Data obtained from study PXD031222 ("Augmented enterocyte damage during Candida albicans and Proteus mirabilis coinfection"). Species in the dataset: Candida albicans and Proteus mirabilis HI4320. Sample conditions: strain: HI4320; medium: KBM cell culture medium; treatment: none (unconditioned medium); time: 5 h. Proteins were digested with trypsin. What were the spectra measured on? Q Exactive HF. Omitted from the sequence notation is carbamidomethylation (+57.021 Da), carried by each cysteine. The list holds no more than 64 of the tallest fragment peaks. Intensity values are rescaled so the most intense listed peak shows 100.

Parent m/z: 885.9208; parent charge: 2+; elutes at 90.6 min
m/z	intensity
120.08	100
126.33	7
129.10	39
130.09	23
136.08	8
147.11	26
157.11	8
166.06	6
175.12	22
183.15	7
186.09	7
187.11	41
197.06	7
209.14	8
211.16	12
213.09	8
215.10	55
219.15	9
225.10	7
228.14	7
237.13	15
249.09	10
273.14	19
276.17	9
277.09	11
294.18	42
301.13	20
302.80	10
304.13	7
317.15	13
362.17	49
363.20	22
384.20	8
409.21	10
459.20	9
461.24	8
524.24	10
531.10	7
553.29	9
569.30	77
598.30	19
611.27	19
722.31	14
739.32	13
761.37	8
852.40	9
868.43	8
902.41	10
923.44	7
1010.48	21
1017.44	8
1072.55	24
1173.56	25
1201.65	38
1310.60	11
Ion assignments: 120.08 (imm. F), 129.10 (y1-H2O), 130.09 (y1-NH3), 136.08 (imm. Y), 147.11 (y1), 187.11 (a2), 209.14 (int. VH-CO), 215.10 (b2), 237.13 (int. VH), 273.14 (int. HY-CO), 276.17 (y2-H2O), 294.18 (y2), 301.13 (int. HY), 362.17 (b3), 384.20 (int. FVH), 409.21 (y3), 459.20 (int. HYSA), 461.24 (b4), 524.24 (y4), 598.30 (b5), 611.27 (y5), 722.31 (y6-NH3), 739.32 (y6), 761.37 (b6), 852.40 (y7), 923.44 (y8), 1010.48 (y9), 1173.56 (y10), 1310.60 (y11)
Proposed peptide: DVFVHYSAIQSDDFK
Estimated confidence: very strong, 99%
Lower-ranked matches: none in contention
Mods: none
Chemical formula: C81H115N19O26
Calculated monoisotopic mass: 1769.8261 Da
Precursor error: +0.6 ppm
Protein: Cold shock protein (cspA, B4EVI7)
Observed mass: 1769.827 Da